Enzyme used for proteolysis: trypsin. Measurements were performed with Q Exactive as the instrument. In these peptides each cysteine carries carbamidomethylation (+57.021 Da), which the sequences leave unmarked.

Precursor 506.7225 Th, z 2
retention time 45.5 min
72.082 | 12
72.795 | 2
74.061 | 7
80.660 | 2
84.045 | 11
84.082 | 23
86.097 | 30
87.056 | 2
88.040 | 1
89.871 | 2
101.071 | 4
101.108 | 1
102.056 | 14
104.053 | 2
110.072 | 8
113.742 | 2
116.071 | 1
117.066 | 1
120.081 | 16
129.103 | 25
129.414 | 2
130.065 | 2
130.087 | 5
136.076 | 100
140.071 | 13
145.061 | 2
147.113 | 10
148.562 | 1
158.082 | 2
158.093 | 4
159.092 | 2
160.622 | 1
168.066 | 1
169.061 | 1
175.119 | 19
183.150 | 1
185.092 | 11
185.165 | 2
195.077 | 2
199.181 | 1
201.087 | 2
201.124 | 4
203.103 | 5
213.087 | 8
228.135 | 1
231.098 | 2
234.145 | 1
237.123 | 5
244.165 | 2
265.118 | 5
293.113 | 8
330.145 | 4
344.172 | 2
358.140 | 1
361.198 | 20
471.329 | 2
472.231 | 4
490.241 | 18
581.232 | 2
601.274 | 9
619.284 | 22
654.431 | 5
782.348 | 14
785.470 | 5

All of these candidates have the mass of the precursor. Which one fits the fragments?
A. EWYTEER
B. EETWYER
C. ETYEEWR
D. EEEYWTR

Best fit: C
b and y ions matched to peaks: 1 for A, 1 for B, 6 for C and 1 for D.

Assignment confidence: very high, 98%
Fragment ions: 136.076 -> imm(Y), 619.284 -> y4+, 361.198 -> y2+, 175.119 -> y1+, 490.241 -> y3+, 782.348 -> y5+, 102.056 -> a1+, 84.045 -> imm(E-H2O), 601.274 -> y4-H2O+, 213.087 -> b2-H2O+, 293.113 -> internal YE, 74.061 -> imm(T), 203.103 -> a2+, 265.118 -> internal TY, 237.123 -> internal TY-CO, 472.231 -> y3-H2O+, 158.093 -> y1-NH3+, 159.092 -> imm(W), 344.172 -> y2-NH3+, 231.098 -> b2+